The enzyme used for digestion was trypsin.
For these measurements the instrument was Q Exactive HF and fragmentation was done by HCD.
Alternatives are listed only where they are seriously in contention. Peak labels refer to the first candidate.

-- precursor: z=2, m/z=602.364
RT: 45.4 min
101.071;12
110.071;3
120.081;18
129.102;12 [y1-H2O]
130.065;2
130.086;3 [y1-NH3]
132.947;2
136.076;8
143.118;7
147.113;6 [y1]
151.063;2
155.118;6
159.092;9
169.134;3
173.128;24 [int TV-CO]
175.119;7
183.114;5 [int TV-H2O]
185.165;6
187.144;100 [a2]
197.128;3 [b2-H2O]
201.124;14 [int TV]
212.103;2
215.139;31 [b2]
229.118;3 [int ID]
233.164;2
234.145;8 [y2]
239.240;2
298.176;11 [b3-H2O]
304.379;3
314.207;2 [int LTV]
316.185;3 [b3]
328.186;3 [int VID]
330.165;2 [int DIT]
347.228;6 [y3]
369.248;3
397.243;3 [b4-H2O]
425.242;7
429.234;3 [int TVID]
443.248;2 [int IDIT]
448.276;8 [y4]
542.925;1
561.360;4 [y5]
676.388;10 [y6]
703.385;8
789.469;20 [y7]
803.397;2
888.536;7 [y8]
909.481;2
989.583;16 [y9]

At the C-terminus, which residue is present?
Residue: lysine (K).

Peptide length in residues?
Number of residues: 11.

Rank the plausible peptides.
TLTVIDITLSK - confident